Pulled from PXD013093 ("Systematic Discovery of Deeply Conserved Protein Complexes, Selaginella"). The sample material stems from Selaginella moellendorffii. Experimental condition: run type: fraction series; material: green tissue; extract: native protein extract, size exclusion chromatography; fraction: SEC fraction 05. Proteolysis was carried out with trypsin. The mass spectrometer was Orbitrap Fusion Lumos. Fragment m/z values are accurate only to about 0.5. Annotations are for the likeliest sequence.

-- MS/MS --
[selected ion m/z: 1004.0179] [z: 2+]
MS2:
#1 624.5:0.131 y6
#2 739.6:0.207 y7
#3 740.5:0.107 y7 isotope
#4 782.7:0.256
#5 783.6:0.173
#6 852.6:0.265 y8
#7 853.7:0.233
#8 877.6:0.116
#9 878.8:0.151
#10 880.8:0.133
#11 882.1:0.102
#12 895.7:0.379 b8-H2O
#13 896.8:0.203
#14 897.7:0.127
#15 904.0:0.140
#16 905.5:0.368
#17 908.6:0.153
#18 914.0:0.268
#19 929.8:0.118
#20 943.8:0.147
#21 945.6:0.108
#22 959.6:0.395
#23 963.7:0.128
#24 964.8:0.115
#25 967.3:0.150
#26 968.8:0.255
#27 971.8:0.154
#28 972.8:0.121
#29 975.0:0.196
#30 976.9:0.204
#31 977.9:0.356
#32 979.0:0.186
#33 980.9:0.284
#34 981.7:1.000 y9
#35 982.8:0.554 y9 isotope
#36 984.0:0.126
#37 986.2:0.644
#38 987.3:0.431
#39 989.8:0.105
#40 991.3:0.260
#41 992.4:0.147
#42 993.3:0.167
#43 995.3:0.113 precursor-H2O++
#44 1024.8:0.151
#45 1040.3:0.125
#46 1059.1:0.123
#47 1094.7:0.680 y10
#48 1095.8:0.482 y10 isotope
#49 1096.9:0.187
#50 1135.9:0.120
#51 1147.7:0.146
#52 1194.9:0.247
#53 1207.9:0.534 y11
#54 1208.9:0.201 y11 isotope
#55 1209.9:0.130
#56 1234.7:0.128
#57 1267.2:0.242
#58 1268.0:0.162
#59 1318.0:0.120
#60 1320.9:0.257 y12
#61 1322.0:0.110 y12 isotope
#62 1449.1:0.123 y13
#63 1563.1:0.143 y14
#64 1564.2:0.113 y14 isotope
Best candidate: ETTLNQLLIELDGFDTGK, 99%
Modifications: none
Theoretical neutral mass: 2006.0208 Da
Explained intensity: 37%
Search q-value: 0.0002
Residues whose order the peaks leave open: E1-L4, G13-K18